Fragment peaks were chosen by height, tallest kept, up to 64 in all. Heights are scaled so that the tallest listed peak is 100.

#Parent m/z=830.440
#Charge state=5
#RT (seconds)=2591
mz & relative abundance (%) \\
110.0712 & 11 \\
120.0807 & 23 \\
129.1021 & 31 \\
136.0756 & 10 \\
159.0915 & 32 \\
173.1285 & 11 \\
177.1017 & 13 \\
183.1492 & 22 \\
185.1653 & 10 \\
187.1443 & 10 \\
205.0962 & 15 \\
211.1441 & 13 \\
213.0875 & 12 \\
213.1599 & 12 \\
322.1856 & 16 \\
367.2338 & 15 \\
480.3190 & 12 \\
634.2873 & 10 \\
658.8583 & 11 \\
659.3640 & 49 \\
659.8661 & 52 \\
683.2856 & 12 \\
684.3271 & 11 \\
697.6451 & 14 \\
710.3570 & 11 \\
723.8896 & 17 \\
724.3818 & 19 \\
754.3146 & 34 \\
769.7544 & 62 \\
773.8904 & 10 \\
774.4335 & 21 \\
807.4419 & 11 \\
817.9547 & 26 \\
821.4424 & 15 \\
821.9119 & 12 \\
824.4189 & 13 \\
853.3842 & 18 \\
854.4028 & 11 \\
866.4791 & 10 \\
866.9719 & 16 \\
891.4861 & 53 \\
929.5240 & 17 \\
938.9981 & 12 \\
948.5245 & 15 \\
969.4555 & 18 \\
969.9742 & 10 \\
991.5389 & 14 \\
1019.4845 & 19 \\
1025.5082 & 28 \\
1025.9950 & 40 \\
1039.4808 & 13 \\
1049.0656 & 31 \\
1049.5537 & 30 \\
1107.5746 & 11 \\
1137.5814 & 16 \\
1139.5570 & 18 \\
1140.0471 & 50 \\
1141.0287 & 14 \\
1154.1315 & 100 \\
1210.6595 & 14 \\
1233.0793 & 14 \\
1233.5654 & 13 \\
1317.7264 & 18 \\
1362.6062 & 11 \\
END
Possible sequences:
1. GFATGDENKVPDMPIGVIPIDSIFSPVTRVKYSVQNTR | highly likely
Elemental formula: C185H295N49O57S
Calculated monoisotopic mass: 4147.1412 Da
Intensity explained: 36%
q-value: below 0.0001
Protein match: DNA-directed RNA polymerase subunit alpha (rpoA, B2UL53)
Position in protein: 164-201
Species: Akkermansia muciniphila
Measured neutral mass: 4147.164 Da
Stretches of unproven order: G1-F2, A3-V10, P11-M13, P14-V17, S22-I23, P26-R38
What each peak is: 774.4335 -> y_13^2, 817.9547 -> y_14^2, 891.4861 -> y_15^2, 991.5389 -> y_17^2, 1049.0656 -> y_18^2, 1154.1315 -> y_20^2, 769.7544 -> y_20^3, 1210.6595 -> y_21^2, 807.4419 -> y_21^3, 929.5240 -> y_25^3, 205.0962 -> b_2, 1019.4845 -> b_10, 1362.6062 -> b_13, 969.9742 -> b_19^2, 177.1017 -> a_2, 367.2338 -> int(PIGV), 480.3190 -> int(PIGVI), 120.0807 -> F immonium, 136.0756 -> Y immonium

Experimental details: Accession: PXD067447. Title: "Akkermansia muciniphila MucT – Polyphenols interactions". Origin (species): Akkermansia muciniphila ATCC BAA-835. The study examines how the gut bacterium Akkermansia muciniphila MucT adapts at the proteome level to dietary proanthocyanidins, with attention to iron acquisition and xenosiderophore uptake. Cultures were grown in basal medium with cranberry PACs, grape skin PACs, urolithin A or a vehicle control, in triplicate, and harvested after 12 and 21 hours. Recorded for this sample: strain: MucT (ATCC BAA-835); material: cells; medium: basal medium; treatment: vehicle control; time: 12 h. Proteins were digested with trypsin. These are HCD spectra acquired on Orbitrap Exploris 480.